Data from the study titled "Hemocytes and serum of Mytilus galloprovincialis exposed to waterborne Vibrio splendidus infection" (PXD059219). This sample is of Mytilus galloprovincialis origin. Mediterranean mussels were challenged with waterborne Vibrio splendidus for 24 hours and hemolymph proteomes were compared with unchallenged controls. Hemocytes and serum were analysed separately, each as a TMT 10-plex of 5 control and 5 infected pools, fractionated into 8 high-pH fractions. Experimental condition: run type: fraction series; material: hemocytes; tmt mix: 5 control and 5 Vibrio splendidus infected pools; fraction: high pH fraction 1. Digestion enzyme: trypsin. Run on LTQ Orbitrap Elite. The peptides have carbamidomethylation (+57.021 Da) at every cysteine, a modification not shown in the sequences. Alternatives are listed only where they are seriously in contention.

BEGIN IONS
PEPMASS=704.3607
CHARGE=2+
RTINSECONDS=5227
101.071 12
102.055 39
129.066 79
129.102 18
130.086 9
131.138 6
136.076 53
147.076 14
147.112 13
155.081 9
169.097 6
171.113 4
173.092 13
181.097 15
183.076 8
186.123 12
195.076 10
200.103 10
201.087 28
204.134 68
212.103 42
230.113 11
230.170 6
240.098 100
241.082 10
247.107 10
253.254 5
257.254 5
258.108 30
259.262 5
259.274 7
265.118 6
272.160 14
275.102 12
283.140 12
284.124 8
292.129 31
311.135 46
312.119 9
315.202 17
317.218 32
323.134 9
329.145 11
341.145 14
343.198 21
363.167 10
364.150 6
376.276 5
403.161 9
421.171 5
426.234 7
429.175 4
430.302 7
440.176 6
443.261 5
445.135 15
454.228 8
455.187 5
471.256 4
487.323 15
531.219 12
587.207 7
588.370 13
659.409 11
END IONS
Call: EQAEYQATGLIGK
ID confidence: 0.98
Mods: none
Molecular formula: C61H98N16O22
Mass error: +1.9 ppm
Bonds covered: 9 of 12
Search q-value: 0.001
Neutral mass: 1406.707 Da
Residues whose order the peaks leave open: E1-Q2, E4-Q6
Fragment ions:
Q immonium	101.07
a1	102.06
y1-H2O	129.10
y1-NH3	130.09
Y immonium	136.08
y1	147.11
internal AT-H2O	155.08
internal GL	171.11
internal AT	173.09
internal AE-H2O	183.08
y2-H2O	186.12
internal QA	200.10
internal AE	201.09
y2	204.13
a2	230.11
b2-H2O	240.10
b2-NH3	241.08
b2	258.11
internal TGL	272.16
internal YQ	292.13
b3-H2O	311.14
b3-NH3	312.12
y3	317.22
b3	329.15
internal ATGL	343.20
internal YQA	363.17
internal AEY	364.15
internal EYQ-H2O	403.16
internal EYQ	421.17
y4	430.30
b4-H2O	440.18
y5	487.32
y6	588.37
y7	659.41